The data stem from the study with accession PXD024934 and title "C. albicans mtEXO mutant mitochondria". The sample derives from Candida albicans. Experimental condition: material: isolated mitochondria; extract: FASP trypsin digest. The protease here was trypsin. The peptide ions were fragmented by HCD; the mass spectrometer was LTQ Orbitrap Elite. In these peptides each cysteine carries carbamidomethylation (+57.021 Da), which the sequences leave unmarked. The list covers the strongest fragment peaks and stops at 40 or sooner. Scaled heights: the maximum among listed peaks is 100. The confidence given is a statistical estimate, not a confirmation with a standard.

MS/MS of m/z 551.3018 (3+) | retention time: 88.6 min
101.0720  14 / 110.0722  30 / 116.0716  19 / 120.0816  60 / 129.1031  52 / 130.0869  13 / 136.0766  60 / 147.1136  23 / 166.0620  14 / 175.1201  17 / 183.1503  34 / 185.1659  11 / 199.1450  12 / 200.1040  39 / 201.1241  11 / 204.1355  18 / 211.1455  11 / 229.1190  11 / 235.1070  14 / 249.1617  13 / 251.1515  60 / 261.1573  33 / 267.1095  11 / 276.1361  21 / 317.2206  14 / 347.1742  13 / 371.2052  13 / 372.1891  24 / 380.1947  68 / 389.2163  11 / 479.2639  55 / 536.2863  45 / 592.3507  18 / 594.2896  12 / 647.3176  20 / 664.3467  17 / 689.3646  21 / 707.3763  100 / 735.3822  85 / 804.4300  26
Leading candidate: LHEVIDPIAQFQNK (99%)
Elemental formula: C75H118N20O22
Calculated monoisotopic mass: 1650.8730 Da
Species: Candida albicans
Order taken from the database: L1-H2
Peak labels: y1 +K 147.1136, y2 +N 261.1573, y3 +Q 389.2163, y4 +F 536.2863, y5 +Q 664.3467, y6 +A 735.3822, b2 +LH 251.1515, b3 +E 380.1947, b4 +V 479.2639, b5 +I 592.3507, b6 +D 707.3763, b7 +P 804.4300, y1-18 129.1031, y1-17 130.0869, y3-18 371.2052, y3-17 372.1891, y5-17 647.3176, b6-18 689.3646, int. PI-28 183.1503, int. AQ 200.1040, int. EV-28 201.1241, int. PI 211.1455, int. EV 229.1190, int. HE 267.1095, int. QF 276.1361, int. AQF 347.1742, Q immonium 101.0720, H immonium 110.0722, F immonium 120.0816